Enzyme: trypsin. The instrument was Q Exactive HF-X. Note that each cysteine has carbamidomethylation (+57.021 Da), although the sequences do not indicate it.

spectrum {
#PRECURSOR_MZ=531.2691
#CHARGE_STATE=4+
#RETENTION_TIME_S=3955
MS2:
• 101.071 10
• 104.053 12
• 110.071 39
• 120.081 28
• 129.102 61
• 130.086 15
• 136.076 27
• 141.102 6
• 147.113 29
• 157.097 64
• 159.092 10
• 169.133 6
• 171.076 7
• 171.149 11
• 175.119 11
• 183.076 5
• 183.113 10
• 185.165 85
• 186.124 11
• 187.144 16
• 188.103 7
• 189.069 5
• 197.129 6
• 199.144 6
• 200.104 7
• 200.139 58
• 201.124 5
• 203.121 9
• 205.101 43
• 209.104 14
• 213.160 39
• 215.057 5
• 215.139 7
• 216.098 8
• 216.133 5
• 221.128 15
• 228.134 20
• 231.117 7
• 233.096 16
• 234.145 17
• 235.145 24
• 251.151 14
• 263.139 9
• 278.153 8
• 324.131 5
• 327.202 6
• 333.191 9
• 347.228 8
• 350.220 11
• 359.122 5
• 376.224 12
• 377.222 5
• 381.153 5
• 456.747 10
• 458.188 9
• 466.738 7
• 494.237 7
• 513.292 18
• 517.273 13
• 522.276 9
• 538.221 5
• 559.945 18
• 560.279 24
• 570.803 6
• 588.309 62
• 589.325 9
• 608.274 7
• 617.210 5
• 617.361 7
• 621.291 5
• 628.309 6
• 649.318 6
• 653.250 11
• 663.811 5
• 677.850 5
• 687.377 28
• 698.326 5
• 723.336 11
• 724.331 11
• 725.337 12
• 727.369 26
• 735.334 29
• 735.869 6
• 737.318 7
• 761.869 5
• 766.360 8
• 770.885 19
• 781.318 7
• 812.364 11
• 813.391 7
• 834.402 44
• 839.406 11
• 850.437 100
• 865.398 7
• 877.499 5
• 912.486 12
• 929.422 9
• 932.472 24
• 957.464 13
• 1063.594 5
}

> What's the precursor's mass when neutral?
It comes to 2121.047 Da, via (m/z − 1.00728) × 4.

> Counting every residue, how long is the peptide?
Residue count: 20.

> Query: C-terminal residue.
K, lysine.

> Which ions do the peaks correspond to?
Imm-M	104.053
Imm-H	110.071
y1-H2O	129.102
y1-NH3	130.086
y1	147.113
a2	205.101
y2-H2O	216.133
b2	233.096
y2	234.145
int(HAD)	324.131
y3	347.228
int(VIH)	350.220
int(GGHE)	381.153
y9++	456.747
y10++	513.292
y16+++	559.945
y16+++ M+1	560.279
y11++	570.803
y12++	628.309
y13++	677.850
y7	727.369
y15-H2O++	761.869
y15++	770.885
y16++	839.406
y9	912.486

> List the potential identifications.
TMVIHADVDDLGKGGHELSK
Reliability: 99%
Looks chimeric with: NLVNEDVMK (2+), giving b2 228.134, y2 278.153, b3 327.202, y3 377.222, y5 621.291, y6 735.334, y7 834.402